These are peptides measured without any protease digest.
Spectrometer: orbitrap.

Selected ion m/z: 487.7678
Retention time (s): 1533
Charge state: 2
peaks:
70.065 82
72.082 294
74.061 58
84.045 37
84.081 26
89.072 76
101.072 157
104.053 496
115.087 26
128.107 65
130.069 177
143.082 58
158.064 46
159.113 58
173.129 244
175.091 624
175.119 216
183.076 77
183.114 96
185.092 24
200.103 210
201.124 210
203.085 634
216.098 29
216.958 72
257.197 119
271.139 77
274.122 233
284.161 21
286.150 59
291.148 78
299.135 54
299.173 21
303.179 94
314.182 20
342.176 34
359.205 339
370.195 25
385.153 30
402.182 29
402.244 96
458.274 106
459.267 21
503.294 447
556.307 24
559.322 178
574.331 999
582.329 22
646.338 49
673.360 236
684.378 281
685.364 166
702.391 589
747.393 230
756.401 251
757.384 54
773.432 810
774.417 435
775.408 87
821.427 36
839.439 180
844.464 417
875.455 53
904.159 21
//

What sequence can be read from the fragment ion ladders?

The precursor has m/z 487.7678 and charge 2+, which gives a neutral mass of 973.521 Da.

y-ion ladder, read starting at the C-terminus, from H2O plus a proton (19.018):
y1 175.119: +156.101 = R
y3 359.205: +184.086 = a gap, perhaps P + S
y4 458.274: +99.069 = V
y5 559.322: +101.048 = T
y6 673.360: +114.038 = N
y7 774.417: +101.057 = T
y8 875.455: +101.038 = T
What is left from the last y ion to MH+: 99.07 = V

What the steps support is VTTNTV[184.086]R; they leave the rest open.

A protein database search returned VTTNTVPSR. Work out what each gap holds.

PS accounts for the 184.086 gap (calc. 184.085).
Peptide mass: 973.519 Da (calculated).

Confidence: 0.99
Annotation:
y1 175.119
y3 359.205
y4 458.274
y5 559.322
y6 673.360
y7 774.417
y8 875.455
b2 201.124
y3-NH3 342.176
y7-H2O 756.401
y7-NH3 757.384
b2-H2O 183.114
b3-H2O 284.161
a2 173.129
imm. P 70.065
imm. V 72.082
imm. T 74.061